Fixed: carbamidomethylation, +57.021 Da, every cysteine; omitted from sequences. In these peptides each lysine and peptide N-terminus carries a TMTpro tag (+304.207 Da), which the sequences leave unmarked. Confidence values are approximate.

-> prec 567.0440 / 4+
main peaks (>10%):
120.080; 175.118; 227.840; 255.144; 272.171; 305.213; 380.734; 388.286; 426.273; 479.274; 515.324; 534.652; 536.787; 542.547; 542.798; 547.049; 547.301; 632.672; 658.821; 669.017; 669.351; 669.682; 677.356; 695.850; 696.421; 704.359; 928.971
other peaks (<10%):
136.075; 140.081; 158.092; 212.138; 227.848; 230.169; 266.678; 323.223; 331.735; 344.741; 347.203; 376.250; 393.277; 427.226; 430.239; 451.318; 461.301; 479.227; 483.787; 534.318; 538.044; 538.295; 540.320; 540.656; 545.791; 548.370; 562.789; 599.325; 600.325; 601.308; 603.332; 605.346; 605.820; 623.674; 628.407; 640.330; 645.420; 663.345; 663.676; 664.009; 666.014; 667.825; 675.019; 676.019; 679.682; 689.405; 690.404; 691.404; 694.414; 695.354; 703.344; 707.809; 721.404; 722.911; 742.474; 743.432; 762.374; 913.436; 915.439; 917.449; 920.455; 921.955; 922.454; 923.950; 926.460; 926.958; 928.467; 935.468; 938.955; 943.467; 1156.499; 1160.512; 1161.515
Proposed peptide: ARLDQS[Phospho]DEDFKPR
Confidence: confident
Could also be: none in contention
Calculated monoisotopic mass: 2264.1448 Da
Error: +0.9 ppm
Bond coverage: 9 of 12
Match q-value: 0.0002
Source protein: Chondroitin sulfate glucuronyltransferase (CHPF2, Q9P2E5)
Position in protein: 59-71
Protein's organism: Homo sapiens
Precursor neutral mass: 2264.147 Da
Order not shown by the fragments: Q5-S6, D7-E8, F10-K11
Fragment annotation: 120.08 is imm(F), 158.09 is y1-NH3, 175.12 is y1, 255.14 is y2-NH3, 266.68 is b2²⁺, 272.17 is y2, 305.21 is tag ion, 323.22 is b3²⁺, 376.25 is b1, 380.73 is b4²⁺, 426.27 is y4²⁺, 479.27 is b6-H3PO4²⁺, 483.79 is y5²⁺, 515.32 is b2-NH3, 536.79 is b7-H3PO4²⁺, 542.55 is precursor-H3PO4⁴⁺, 542.80 is precursor-H3PO4⁴⁺ 13C, 562.79 is precursor-NH3⁴⁺, 601.31 is b8-H3PO4²⁺, 605.82 is y7²⁺, 628.41 is b3-NH3, 640.33 is y8-H3PO4²⁺, 658.82 is b9-H3PO4²⁺, 704.36 is y9-H3PO4²⁺, 707.81 is b9²⁺, 743.43 is b4-NH3

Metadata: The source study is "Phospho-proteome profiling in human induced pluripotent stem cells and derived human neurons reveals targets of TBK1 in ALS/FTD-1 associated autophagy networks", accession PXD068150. The sample was taken from Homo sapiens. The sample: method: TMTpro 18-plex, Orbitrap HCD MS2. enzyme=trypsin. Tandem mass spectra were obtained by HCD.